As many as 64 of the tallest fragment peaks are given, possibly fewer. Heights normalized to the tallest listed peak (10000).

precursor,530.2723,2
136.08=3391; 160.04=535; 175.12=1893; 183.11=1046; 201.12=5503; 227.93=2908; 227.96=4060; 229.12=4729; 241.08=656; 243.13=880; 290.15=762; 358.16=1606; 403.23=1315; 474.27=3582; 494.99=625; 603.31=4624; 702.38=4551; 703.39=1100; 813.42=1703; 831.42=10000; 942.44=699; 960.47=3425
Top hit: VEEVEALDR (99%)
Mods: none
Monoisotopic mass: 1058.5244 Da
Explained intensity: 70%
Bond coverage: 8 of 8
Measured neutral mass: 1058.530 Da
Order not fixed by the main ion series: none
Peak labels:
136.08=3391 [unassigned]; 160.04=535 [unassigned]; 175.12=1893 [y1]; 183.11=1046 [unassigned]; 201.12=5503 [a2]; 227.93=2908 [unassigned]; 227.96=4060 [unassigned]; 229.12=4729 [b2]; 241.08=656 [unassigned]; 243.13=880 [unassigned]; 290.15=762 [y2]; 358.16=1606 [b3]; 403.23=1315 [y3]; 474.27=3582 [y4]; 494.99=625 [unassigned]; 603.31=4624 [y5]; 702.38=4551 [y6]; 703.39=1100 [unassigned]; 813.42=1703 [unassigned]; 831.42=10000 [y7]; 942.44=699 [unassigned]; 960.47=3425 [y8]

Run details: Species listed for the study: Mus musculus and Heterocephalus glaber. The study asks how naked mole-rat hearts handle glycogen under anoxia and whether amylase protein is present in naked mole-rat and mouse organs. Heart, liver and brain homogenates from both species were separated by SDS-PAGE, and bands in the expected amylase size ranges were excised and analysed by proteomics to verify amylase. Sample conditions: extract: in-gel tryptic digest. Cleaved with trypsin. The peptide ions were fragmented by HCD; the mass spectrometer was Orbitrap Exploris 480.